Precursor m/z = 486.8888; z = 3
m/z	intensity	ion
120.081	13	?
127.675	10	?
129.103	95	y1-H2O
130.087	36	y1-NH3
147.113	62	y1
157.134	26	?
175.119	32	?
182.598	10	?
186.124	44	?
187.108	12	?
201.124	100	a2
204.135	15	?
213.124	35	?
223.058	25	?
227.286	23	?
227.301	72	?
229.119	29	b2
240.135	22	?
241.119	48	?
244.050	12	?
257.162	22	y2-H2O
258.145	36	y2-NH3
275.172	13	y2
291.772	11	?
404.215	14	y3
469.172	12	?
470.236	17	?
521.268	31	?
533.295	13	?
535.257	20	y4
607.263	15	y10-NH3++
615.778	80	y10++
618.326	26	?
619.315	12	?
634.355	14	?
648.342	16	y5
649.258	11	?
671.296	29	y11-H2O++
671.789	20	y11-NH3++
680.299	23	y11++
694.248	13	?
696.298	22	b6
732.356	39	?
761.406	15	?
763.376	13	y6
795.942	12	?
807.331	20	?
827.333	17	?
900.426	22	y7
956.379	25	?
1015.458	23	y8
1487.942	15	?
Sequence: VESQDHDLMEQK, probability 99%
Formula: C59H95N17O24S; Calculated monoisotopic mass: 1457.6457 Da; Mass error: -0.7 ppm; Intensity explained: 49%; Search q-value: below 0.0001; Measured neutral mass: 1457.645 Da

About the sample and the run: Source organism: Arabidopsis thaliana. Seedlings in ½ MS or nitrogen-free ½ MS overnight, 50 µM biotin 1 h; streptavidin pull-down, on-bead trypsin digestion; nanoLC C18 120 min gradient, Orbitrap Exploris 480 DDA with FAIMS (CV −45/−60/−75 V). Conditions of this sample: strain: Col-0; material: seedlings, 7-day-old; extract: streptavidin pull-down of biotinylated proteins, on-bead trypsin digest. The digestion used trypsin. How were the spectra acquired? On Orbitrap Exploris 480, using HCD.